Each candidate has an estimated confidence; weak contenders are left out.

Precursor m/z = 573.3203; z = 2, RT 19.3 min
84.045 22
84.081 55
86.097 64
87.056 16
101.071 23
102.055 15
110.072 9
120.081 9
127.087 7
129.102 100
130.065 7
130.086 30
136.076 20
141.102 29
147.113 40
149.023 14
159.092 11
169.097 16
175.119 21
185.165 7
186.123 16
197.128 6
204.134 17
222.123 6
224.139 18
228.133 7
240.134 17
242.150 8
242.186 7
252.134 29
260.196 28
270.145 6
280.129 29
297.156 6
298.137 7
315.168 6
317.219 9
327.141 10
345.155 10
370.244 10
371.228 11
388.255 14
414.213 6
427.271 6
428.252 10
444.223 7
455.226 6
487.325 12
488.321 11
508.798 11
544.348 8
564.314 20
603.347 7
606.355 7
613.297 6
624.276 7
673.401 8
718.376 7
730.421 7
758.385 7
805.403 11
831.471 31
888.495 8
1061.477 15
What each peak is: no ion series assigned
Likeliest peptide: none found
Neutral mass: 1144.626 Da

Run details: Derived from Homo sapiens. Sample conditions: strain: HEK293T; material: cells; treatment: paclitaxel (mitotic arrest); time: mitosis; medium: DMEM with 10% fetal bovine serum; extract: anti-FLAG immunoprecipitation, in-gel digest. The peptides come from proteins digested with trypsin. Instrument: Q Exactive HF, HCD.